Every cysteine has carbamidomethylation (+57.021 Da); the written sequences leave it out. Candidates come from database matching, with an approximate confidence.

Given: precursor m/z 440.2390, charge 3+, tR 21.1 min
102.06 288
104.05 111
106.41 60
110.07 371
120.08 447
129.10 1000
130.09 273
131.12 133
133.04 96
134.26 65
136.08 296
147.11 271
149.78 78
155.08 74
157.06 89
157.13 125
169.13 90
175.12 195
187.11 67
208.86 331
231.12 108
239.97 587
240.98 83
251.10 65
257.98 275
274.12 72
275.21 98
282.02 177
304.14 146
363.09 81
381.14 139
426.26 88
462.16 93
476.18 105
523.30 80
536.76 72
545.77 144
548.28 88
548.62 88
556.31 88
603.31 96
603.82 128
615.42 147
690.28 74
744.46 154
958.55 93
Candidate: ICSDVEVQLKK, firm, 99%
PTMs: only the fixed ones
Chemical formula: C56H99N15O19S
Calculated monoisotopic mass: 1317.6962 Da
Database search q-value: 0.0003
Measured neutral mass: 1317.695 Da
Peak assignments: 147.11 (y1 +K), 275.21 (y2 +K), 615.42 (y5 +VQL), 744.46 (y6 +E), 958.55 (y8 +DV), 523.30 (y9²⁺ +S), 603.31 (y10²⁺ +C), 274.12 (b2 +IC), 476.18 (b4 +SD), 129.10 (y1-H2O), 130.09 (y1-NH3), 102.06 (E immonium), 133.04 (C(cam) immonium), 603.82 (y10²⁺+i)

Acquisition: The material is from Pocillopora acuta. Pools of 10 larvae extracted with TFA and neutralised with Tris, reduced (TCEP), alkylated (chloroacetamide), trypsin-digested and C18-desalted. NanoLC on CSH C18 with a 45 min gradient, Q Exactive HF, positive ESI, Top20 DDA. Recorded for this sample: material: whole larvae (pool of 10); time: stage 4 settler. The digestion used trypsin. MS2 spectra: HCD, acquired on Q Exactive HF.